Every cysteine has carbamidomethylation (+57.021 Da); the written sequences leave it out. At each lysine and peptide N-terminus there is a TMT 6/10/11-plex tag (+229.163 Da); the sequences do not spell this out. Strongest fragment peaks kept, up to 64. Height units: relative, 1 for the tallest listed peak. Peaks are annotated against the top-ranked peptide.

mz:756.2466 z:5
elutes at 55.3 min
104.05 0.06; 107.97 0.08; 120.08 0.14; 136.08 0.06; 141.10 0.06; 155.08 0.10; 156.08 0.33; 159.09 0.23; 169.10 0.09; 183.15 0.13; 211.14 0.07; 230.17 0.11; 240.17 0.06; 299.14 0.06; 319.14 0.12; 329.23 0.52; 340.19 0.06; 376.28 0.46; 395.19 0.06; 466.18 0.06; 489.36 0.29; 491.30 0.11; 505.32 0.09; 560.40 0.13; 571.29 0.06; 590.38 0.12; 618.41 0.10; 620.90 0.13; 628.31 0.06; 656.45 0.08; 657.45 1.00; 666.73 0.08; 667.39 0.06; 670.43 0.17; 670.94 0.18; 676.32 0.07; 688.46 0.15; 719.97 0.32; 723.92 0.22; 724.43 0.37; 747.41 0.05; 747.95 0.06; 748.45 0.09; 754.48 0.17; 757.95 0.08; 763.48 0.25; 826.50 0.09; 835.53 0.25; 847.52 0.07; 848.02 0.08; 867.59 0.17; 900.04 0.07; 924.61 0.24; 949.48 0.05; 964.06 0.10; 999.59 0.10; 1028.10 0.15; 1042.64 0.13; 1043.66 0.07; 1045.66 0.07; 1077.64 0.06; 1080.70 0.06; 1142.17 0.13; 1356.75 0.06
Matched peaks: 376.28 y(1) +K | 489.36 y(2) +I | 560.40 y(3) +A | 657.45 y(4) +P | 329.23 y(4)^2 | 867.59 y(6) +PI | 924.61 y(7) +G | 1080.70 y(9) +GV | 747.95 y(13)^2 | 620.90 b(7)^2 | 670.43 b(8)^2 +V | 719.97 b(9)^2 +V | 763.48 b(10)^2 +S | 900.04 b(12)^2 +WS | 964.06 b(13)^2 +Q | 999.59 b(14)^2 +A | 1028.10 b(15)^2 +G | 1077.64 b(16)^2 +V | 754.48 b(10)-18^2 | 847.52 b(11)-18^2 | 848.02 b(11)-17^2 | 141.10 int. PA-28 | 155.08 int. GP | 169.10 int. PA | 183.15 int. PL-28 | 211.14 int. PL | 571.29 int. PSVMGV | 104.05 M immonium | 159.09 W immonium | 230.17 tag ion | 670.94 b(8)^2 iso1 | 748.45 y(13)^2 iso1
First choice: MLKPLAQVVSWSQAGVEPSVMGVGPIPAIK
Conf.: 99%
Next best: none found
Mods: only the fixed ones
Calculated monoisotopic mass: 3776.1705 Da
Precursor error: +6.9 ppm
Explained intensity: 62%
Residues the ladder does not order: M1-Q7, W11-S12, P18-M21, G22-V23, P25-I26

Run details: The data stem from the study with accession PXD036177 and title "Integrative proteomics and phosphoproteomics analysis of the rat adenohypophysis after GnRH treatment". The sample was sourced from Rattus norvegicus. Recorded for this sample: material: adenohypophysis; multiplexed conditions: negative control and GnRH (gonadorelin) treated. Cleaved with trypsin. Data were collected with HCD fragmentation on Q Exactive HF.